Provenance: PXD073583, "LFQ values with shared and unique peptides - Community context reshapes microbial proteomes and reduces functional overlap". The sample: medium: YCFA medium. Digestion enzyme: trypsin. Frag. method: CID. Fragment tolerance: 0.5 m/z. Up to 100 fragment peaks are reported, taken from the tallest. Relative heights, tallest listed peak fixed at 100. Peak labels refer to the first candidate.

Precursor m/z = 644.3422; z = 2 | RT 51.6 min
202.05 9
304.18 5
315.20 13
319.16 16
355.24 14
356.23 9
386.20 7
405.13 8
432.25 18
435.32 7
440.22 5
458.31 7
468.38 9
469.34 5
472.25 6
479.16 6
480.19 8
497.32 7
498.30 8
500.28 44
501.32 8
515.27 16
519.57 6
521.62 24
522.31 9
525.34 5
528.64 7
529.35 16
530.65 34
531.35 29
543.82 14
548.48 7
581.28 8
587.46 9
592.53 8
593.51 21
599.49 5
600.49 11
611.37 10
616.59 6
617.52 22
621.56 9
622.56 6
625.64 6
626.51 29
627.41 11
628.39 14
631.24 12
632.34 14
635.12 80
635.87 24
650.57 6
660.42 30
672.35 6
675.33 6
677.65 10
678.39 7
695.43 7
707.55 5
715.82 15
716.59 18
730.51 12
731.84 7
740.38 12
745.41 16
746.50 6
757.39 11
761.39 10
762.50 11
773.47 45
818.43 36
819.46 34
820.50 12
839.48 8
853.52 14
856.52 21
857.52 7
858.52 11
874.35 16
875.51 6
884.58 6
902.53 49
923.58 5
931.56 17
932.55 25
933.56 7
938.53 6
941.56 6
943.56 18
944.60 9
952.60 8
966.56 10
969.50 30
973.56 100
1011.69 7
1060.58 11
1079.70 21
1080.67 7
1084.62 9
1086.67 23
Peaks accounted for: {"319.16": "y3+", "432.25": "y4+", "531.35": "y5+", "660.42": "y6+", "773.47": "y7+", "902.53": "y8+", "973.56": "y9+", "1086.67": "y10+", "543.82": "y10++", "202.05": "b2+", "315.20": "b3+", "386.20": "b4+", "515.27": "b5+", "628.39": "b6+", "757.39": "b7+", "856.52": "b8+", "969.50": "b9+", "1084.62": "b10+", "884.58": "y8-H2O+", "497.32": "b5-H2O+", "498.30": "b5-NH3+", "611.37": "b6-NH3+", "740.38": "b7-NH3+", "839.48": "b8-NH3+", "952.60": "b9-NH3+", "941.56": "a9+", "635.12": "precursor-H2O++", "857.52": "b8+ isotope"}
Ranked matches:
1. SNIAELEVIDGK: 99%
Elemental formula: C55H94N14O21; Monoisotopic mass: 1286.6718 Da; Mass error: -1.5 ppm; Share of listed intensity explained: 41%; Backbone bonds with an ion: 9 of 11